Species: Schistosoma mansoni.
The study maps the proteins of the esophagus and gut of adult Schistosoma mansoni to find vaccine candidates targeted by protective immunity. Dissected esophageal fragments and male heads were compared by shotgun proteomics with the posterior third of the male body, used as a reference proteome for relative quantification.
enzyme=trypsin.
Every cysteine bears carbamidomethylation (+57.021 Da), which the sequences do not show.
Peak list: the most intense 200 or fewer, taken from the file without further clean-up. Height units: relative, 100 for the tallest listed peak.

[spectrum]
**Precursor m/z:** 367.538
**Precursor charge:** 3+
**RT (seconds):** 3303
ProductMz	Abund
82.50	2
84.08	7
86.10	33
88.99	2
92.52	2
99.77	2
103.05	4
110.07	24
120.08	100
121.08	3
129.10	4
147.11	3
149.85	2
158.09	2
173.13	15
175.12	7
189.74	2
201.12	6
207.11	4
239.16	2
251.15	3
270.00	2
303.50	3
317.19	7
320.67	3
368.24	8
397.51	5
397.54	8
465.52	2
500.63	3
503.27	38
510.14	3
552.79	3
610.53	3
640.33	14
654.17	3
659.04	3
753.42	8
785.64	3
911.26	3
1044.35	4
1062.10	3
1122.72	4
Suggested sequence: FSLLHWAAR (prob. 0.99)
PTMs: none; Molecular formula: C53H77N15O11; Theoretical neutral mass: 1099.5927 Da; Explained intensity: 74%; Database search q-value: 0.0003; Species: Schistosoma mansoni; Order not shown by the fragments: F1-L3
Peak annotations: imm. L/I (86.10); imm. H (110.07); imm. F (120.08); imm. F M+1 (121.08); y1-NH3+ (158.09); internal SL-CO (173.13); y1+ (175.12); internal SL (201.12); a2+ (207.11); internal LH (251.15); y3+ (317.19); y5++ (320.67); y4+ (503.27); y5+ (640.33); y6+ (753.42)